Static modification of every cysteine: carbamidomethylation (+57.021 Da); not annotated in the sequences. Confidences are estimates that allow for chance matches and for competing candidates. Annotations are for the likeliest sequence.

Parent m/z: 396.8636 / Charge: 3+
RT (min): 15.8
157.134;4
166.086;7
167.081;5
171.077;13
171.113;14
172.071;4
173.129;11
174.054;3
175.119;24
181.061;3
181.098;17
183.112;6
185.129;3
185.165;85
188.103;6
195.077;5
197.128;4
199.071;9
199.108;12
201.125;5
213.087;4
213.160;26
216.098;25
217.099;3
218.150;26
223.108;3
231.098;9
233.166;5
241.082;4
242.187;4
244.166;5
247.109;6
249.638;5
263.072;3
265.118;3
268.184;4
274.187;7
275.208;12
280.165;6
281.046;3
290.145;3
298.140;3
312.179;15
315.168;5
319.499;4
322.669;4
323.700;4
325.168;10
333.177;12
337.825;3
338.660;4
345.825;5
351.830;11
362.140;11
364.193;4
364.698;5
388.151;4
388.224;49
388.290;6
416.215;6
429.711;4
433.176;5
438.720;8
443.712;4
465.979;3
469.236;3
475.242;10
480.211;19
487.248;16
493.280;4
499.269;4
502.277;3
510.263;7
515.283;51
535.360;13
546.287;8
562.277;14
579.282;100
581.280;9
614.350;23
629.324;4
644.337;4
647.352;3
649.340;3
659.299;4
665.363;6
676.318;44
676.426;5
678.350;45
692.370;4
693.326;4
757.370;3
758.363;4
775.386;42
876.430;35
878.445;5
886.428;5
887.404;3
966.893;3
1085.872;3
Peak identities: 175.119 [y1], 312.179 [y2], 475.242 [y3], 562.277 [y4], 676.318 [y5], 338.660 [y5++], 775.386 [y6], 876.430 [y7], 438.720 [y7++], 487.248 [y8++], 325.168 [y8+++], 216.098 [b2], 659.299 [y5-NH3], 757.370 [y6-H2O], 758.363 [y6-NH3], 429.711 [y7-H2O++], 199.071 [b2-NH3], 188.103 [a2], 315.168 [int(TVN)]
Potential peptides: {"TNPTVNSYHR": "99%"}
Chemical formula: C50H77N17O17 | Calculated mass: 1187.5683 Da | Precursor error: +0.5 ppm | Backbone bonds with an ion: 8 of 9 | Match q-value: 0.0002 | Protein match: Glutamine synthetase (glnA, O66514) | Location: 312-321 | Measured neutral mass: 1187.569 Da

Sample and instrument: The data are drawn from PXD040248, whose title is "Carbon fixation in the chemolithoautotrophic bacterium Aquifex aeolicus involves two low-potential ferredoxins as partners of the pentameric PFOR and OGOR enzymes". Sample organism: Aquifex aeolicus. Conditions of this sample: strain: VF5; material: cells; medium: SME mineral medium with thiosulfate under H2/CO2; time: late exponential phase; extract: total protein extract (5% SDS), S-Trap digestion. The sample was digested using trypsin. Instrument: Q Exactive, HCD.